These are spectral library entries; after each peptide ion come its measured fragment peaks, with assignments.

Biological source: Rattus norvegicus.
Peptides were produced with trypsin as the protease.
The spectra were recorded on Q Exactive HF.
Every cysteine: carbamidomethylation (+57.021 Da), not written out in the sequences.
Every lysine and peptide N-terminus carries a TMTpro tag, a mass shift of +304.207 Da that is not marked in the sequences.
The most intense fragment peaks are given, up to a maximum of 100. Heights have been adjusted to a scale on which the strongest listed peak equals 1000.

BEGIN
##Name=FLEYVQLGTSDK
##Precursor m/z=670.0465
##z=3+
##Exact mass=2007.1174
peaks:
117.102   14; 120.081   16 [imm(F)]; 136.076   420 [imm(Y)]
159.076   18 [int(GT)]; 169.097   11; 171.076   15
171.113   11 [int(LG)]; 197.128   23; 200.103   10
214.155   33 [int(QL-CO)]; 225.123   11; 228.098   10
228.134   46 [int(VQ)]; 230.170   40; 233.180   17
235.144   26 [int(YV-CO)]; 240.134   11; 242.150   22 [int(QL)]
263.139   19 [int(YV)]; 299.171   13 [int(QLG)]; 305.214   47 [whole tag]
388.288   35; 391.197   10 [int(YVQ)]; 424.288   20 [a1]
451.320   208 [y1]; 452.283   113 [b1]; 508.341   23
565.366   155 [b2]; 566.345   180 [y2]; 635.367   19 [y3-H2O]
653.379   205 [y3]; 666.415   37 [a3]; 678.447   29
693.407   18; 694.409   908 [b3]; 718.405   14
736.416   23 [y4-H2O]; 754.427   122 [y4]; 775.428   21
791.532   11; 793.438   190 [y5-H2O]; 811.448   323 [y5]
829.477   111 [a4]; 839.464   18 [b4-H2O]; 856.471   14
857.472   1000 [b4]; 906.521   69 [y6-H2O]; 924.532   90 [y6]
928.546   45 [a5]; 938.532   11 [b5-H2O]; 956.541   386 [b5]
973.569   26; 1017.555   28; 1034.580   24 [y7-H2O]
1035.565   24 [y7-NH3]; 1052.593   14 [y7]; 1056.606   22 [a6]
1068.540   14; 1084.600   176 [b6]; 1086.557   16
END
Certainty: 99%

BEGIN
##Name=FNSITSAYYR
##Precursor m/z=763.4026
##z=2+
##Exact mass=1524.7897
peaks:
110.071   48; 120.081   24 [imm(F)]; 136.076   85 [imm(Y)]
158.092   22 [y1-NH3]; 175.119   108 [y1]; 206.092   11
230.170   46; 232.177   11; 233.180   27
272.172   11; 299.139   12; 305.214   45 [whole tag]
321.156   37 [y2-NH3]; 323.225   43; 338.182   15 [y2]
383.724   11; 388.289   12; 424.288   24 [a1]
440.283   12; 451.320   31; 452.283   37 [b1]
459.754   16; 484.219   18 [y3-NH3]; 501.246   13 [y3]
572.283   17 [y4]; 575.289   16; 619.336   11
653.358   62 [b3]; 659.315   23 [y5]; 662.379   14
690.374   19; 738.447   11 [a4]; 760.364   35 [y6]
766.442   43 [b4]; 849.478   22 [b5-H2O]; 867.491   25 [b5]
867.498   24; 873.447   26 [y7]; 936.511   39 [b6-H2O]
954.522   26 [b6]; 960.479   42 [y8]; 1007.548   23 [b7-H2O]
1025.559   51 [b7]; 1057.495   16 [y9-NH3]; 1074.522   78 [y9]
1131.643   28; 1188.622   28 [b8]; 1221.590   41
1275.601   11; 1278.614   11; 1293.625   51
1296.635   47; 1304.626   15; 1320.634   36
1325.652   22; 1334.643   17; 1346.650   13
1347.638   105; 1350.652   87; 1353.655   52
1364.660   1000; 1368.673   196; 1369.676   577
1393.658   84; 1398.674   29; 1481.770   14
1507.779   48; 1525.799   754 [p]; 1585.850   14
END
Certainty: 99%